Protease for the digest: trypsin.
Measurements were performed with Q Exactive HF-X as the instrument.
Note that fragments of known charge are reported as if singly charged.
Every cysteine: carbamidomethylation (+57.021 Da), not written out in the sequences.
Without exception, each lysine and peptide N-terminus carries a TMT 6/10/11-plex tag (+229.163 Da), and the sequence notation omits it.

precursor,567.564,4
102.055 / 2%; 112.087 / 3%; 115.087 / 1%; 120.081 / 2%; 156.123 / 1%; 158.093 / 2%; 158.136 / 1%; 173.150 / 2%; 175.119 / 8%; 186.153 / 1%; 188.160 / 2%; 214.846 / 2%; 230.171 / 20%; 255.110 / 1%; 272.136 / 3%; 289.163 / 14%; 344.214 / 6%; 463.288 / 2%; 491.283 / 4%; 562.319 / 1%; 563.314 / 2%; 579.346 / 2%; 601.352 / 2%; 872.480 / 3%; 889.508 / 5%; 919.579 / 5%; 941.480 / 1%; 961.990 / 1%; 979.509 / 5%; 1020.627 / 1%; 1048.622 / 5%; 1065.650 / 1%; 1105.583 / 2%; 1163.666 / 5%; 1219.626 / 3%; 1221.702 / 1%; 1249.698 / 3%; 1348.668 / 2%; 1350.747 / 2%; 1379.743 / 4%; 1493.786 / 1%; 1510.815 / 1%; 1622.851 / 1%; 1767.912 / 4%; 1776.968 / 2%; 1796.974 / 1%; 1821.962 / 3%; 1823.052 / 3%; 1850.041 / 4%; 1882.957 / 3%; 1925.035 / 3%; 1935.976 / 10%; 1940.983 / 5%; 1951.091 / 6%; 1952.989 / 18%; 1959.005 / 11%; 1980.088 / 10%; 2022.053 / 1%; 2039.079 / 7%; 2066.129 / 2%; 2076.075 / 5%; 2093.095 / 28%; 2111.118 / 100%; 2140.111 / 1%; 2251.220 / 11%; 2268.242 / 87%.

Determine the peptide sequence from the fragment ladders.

The uncharged mass of the precursor at m/z 567.564 (4+) is 2266.227 Da.

y series, C-terminal residue first, counted from water plus a proton (19.018):
y1 175.119: +156.101 = R
y2 289.163: +114.044 = N
y ion 889.508: +600.345 = a gap of unknown composition
y ion 1105.583: +216.075 = a gap that fits D + T, or E + S (order open)
y ion 1219.626: +114.043 = N
y ion 1348.668: +129.042 = E
y ion 1776.968: +428.300 = a gap that fits A + K(+229.16) (order open)
Intact peptide (MH+) less the final y ion: 490.27 = a gap that fits F + N, after taking off the terminal +229.16 (order open)

b series, read from the N-terminus, beginning at a proton (1.007):
b1 344.214: +343.207 = N with the terminal +229.16
b2 491.283: +147.069 = F
b3 562.319: +71.036 = A
b4 919.579: +357.260 = K(+229.16)
b5 1048.622: +129.043 = E
b7 1249.698: +201.076 = a gap that fits N + S (order open)
b ion 1850.041: +600.343 = a gap of unknown composition
Taking water and the last b ion from MH+ leaves 399.18 = a gap of unknown composition

The complement of y 1105.583 lies 87.04 from b 1249.698: S
The complement of y 889.508 lies 129.04 from b 1249.698: E
The complement of y 889.508 lies 471.31 from b 1850.041: a gap that fits K(+229.16) + N (order open)
The complement of y 289.163 lies 129.04 from b 1850.041: E

So far the sequence reads NFAKENSE(471.31 Da)ENR, with masses in place of the unread parts.

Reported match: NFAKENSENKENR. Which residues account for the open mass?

471.31 = NK[TMT6plex] (calculated 471.301)
The whole peptide comes to 2266.227 Da, against 2266.227 measured.

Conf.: high, 99%
Peak identities: 230.171: intact tag, 289.163: y2, 175.119: y1, 344.214: b1, 1048.622: b5, 889.508: y5, 919.579: b4, 1850.041: b10, 491.283: b2, 1219.626: y8, 272.136: y2-NH3, 1249.698: b7, 872.480: y5-NH3, 112.087: immonium R-NH3, 158.093: y1-NH3, 563.314: parent-NH3++++, 1348.668: y9, 1105.583: y7, 102.055: immonium E, 120.081: immonium F, 463.288: a2, 601.352: int. KEN, 1776.968: y11, 1020.627: a5, 1221.702: a7, 562.319: b3